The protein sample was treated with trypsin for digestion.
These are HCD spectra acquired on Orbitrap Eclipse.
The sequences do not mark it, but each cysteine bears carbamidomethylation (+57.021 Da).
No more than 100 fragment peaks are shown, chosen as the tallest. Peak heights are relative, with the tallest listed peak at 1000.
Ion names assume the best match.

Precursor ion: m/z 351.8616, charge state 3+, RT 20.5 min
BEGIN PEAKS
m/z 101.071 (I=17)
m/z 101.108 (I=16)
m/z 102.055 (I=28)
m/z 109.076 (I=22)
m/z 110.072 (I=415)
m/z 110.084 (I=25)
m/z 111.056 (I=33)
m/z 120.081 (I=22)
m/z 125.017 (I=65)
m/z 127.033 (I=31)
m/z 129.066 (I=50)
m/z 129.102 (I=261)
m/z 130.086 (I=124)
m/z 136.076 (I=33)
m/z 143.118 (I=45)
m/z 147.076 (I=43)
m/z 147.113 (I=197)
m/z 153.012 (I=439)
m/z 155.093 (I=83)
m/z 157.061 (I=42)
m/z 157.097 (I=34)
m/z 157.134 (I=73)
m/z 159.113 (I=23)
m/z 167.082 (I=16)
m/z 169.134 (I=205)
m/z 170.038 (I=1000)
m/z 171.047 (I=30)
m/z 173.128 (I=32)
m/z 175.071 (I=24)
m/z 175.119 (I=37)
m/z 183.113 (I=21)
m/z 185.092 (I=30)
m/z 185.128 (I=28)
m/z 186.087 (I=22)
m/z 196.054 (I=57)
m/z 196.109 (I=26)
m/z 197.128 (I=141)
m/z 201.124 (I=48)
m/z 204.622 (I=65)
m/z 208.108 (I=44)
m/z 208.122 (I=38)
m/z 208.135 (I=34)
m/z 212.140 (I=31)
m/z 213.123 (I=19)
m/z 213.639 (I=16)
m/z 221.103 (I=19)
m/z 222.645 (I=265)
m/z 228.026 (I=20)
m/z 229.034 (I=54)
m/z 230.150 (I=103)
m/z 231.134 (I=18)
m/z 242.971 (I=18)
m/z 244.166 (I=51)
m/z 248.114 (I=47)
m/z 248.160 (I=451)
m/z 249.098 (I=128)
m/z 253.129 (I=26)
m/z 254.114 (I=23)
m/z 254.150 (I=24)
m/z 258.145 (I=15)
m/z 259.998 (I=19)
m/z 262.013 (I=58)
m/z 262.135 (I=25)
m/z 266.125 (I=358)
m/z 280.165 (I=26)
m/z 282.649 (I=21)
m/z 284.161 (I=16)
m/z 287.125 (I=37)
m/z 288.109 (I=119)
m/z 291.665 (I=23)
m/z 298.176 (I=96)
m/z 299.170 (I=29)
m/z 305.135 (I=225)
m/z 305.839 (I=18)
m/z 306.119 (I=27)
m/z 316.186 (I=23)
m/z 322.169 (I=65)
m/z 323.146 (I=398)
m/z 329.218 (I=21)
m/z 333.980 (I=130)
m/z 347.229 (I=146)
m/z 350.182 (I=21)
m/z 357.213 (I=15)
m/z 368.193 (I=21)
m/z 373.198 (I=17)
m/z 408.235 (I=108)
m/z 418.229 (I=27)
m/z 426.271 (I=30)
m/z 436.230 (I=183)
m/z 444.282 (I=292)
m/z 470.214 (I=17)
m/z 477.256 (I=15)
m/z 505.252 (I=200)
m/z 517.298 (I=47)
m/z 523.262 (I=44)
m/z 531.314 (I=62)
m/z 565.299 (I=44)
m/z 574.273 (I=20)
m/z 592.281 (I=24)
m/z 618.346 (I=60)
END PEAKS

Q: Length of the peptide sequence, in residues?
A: 10 amino acid residues.

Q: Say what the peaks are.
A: 147.11 is y1 +K; 248.16 is y2 +T; 347.23 is y3 +V; 444.28 is y4 +P; 222.65 is y4^2+; 531.31 is y5 +S; 618.35 is y6 +S; 266.13 is b2 +HQ; 323.15 is b3 +G; 436.23 is b4 +L; 523.26 is b5 +S; 262.14 is b5^2+; 129.10 is y1-H2O; 130.09 is y1-NH3; 230.15 is y2-H2O; 231.13 is y2-NH3; 329.22 is y3-H2O; 426.27 is y4-H2O; 213.64 is y4-H2O^2+; 357.21 is y7-H2O^2+; 248.11 is b2-H2O; 249.10 is b2-NH3; 305.14 is b3-H2O; 306.12 is b3-NH3; 505.25 is b5-H2O; 253.13 is b5-H2O^2+; 592.28 is b6-H2O; 408.24 is a4; 147.08 is int SS-CO; 157.06 is int SS-H2O; 157.10 is int SP-CO; 167.08 is int SP-H2O; 169.13 is int PV-CO; 173.13 is int LS-CO; 175.07 is int SS; 183.11 is int LS-H2O; 185.09 is int SP; 186.09 is int QG; 197.13 is int PV; 201.12 is int LS; 258.15 is int GLS; 280.17 is int PVT-H2O; 284.16 is int SPV; 298.18 is int PVT; 299.17 is int QGL; 101.07 is Imm-Q; 101.11 is Imm-K; 110.07 is Imm-H

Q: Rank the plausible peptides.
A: HQGLSSPVTK [confident, 99%]

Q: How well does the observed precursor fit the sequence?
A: The m/z should be 351.8611 in theory, so the error is +1.4 ppm.

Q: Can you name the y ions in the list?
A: y1, y2, y3, y4, y5 and y6.

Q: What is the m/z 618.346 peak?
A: The ion y6 accounts for m/z 618.346: the last 6 residues (SSPVTK), charge 1+.

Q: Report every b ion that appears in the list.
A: b2, b3, b4 and b5.